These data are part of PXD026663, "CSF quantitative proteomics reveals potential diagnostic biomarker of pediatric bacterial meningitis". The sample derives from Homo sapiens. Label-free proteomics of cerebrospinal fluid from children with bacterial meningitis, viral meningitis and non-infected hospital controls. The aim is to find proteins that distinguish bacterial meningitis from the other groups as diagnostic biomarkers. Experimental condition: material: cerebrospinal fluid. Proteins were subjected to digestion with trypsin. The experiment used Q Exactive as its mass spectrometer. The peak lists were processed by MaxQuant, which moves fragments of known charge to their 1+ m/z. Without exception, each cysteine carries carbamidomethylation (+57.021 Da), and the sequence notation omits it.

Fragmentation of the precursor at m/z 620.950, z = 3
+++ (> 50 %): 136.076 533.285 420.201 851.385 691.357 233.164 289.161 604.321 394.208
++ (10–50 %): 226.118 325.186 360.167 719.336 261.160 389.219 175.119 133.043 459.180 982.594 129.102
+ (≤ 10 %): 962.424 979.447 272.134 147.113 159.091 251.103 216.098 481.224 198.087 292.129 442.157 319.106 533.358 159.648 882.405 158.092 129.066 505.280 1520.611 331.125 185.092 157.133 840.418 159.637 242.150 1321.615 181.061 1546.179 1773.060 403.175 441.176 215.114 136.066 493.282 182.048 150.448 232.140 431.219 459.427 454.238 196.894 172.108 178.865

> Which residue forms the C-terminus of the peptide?
R (arginine).

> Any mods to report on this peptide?
None to report.

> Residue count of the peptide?
It contains 16 residues.

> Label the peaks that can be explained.
m/z 133.043: imm. C(cam)
m/z 136.076: imm. Y
m/z 158.092: y1-NH3+
m/z 175.119: y1+
m/z 198.087: int(QS-H2O)
m/z 215.114: y2-NH3+
m/z 216.098: int(QS)
m/z 232.140: y2+
m/z 233.164: a2+
m/z 242.150: int(IQ)
m/z 261.160: b2+
m/z 272.134: y3-NH3+
m/z 289.161: y3+
m/z 292.129: int(YQ)
m/z 319.106: int(CSA)
m/z 331.125: int(SQD)
m/z 389.219: b3+
m/z 403.175: y4-NH3+
m/z 420.201: y4+
m/z 459.180: int(QSQD)
m/z 481.224: y9-H2O++
m/z 533.285: y5+
m/z 604.321: y6+
m/z 691.357: y7+
m/z 719.336: b6+
m/z 851.385: y8+
m/z 882.405: b7+
m/z 962.424: y9-NH3+
m/z 979.447: y9+

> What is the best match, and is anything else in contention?
FIQSQDYQCSALMGGR, very strong

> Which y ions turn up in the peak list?
y1, y2, y3, y4, y5, y6, y7, y8 and y9.